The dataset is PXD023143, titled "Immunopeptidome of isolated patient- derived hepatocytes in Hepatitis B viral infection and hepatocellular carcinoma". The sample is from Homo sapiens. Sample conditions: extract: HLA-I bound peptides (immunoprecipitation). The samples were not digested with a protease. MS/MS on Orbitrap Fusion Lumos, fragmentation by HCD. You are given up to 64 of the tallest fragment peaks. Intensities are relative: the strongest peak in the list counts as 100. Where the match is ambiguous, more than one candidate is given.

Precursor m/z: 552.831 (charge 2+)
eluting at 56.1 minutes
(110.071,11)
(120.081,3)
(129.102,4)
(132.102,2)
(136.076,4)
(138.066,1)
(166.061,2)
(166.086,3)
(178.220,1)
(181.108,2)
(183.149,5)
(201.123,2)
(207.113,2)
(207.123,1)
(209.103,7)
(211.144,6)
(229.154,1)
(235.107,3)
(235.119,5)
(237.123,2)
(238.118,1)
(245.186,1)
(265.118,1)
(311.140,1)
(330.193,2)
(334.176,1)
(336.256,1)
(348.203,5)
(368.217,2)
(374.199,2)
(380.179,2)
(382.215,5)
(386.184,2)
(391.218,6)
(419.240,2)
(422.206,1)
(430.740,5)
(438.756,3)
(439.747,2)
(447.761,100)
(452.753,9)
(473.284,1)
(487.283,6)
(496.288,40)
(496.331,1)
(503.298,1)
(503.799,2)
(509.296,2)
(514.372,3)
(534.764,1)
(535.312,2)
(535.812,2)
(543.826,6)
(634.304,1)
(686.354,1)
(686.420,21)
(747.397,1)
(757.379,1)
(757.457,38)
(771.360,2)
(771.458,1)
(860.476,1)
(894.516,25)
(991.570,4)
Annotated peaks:
132.102  y1 +I
245.186  y2 +L
514.372  y4 +RI
686.420  y6 +GD
757.457  y7 +A
894.516  y8 +H
447.761  y8^2
991.570  y9 +P
496.288  y9^2
211.144  b2 +LP
348.203  b3 +H
419.240  b4 +A
374.199  b7^2 +GDR
860.476  b8 +I
430.740  b8^2
487.283  b9^2 +L
438.756  y8-18^2
330.193  b3-18
183.149  a2
543.826  prec-18^2
181.108  internal HA-28
207.123  internal PH-28
209.103  internal HA
235.119  internal PH
634.304  internal PHAGDR
110.071  Imm-H
Leading candidate: LPHAGDRILI
Match confidence: 99%
Could also be: -
Mods: none
Formula: C50H85N15O13
Theoretical neutral mass: 1103.6451 Da
Matched intensity: 79%
Cleavages seen: 8 of 9
Organism: Homo sapiens
Neutral mass: 1103.647 Da